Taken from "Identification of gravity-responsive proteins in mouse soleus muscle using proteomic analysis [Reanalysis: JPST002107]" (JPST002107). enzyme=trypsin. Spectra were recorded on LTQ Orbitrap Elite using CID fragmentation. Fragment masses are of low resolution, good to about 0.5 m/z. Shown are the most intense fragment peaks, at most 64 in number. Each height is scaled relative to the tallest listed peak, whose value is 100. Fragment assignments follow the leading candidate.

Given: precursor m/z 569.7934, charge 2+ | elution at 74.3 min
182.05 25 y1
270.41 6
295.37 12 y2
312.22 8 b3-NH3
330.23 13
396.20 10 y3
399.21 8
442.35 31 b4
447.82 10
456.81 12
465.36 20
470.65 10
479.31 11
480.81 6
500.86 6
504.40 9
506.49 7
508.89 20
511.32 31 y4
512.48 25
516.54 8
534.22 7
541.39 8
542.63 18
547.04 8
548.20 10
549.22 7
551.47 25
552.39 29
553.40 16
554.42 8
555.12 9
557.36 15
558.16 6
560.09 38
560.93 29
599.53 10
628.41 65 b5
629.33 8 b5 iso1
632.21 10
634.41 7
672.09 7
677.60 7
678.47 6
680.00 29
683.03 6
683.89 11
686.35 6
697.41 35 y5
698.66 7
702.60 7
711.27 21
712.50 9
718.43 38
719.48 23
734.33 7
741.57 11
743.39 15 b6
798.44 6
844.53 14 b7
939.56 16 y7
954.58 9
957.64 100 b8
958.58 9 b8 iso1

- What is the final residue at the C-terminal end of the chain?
  Tyrosine (Y)

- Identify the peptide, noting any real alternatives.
  AKELWDTLY
Conf.: 99%

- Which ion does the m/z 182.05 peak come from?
  The peak at m/z 182.05 belongs to y1, i.e. the last residue (Y), charge 1+.

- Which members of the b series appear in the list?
  b4, b5, b6, b7 and b8.

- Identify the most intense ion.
  At m/z 957.64: b8, corresponding to the first 8 residues (AKELWDTL), charge 1+.

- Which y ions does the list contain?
  y1, y2, y3, y4, y5 and y7.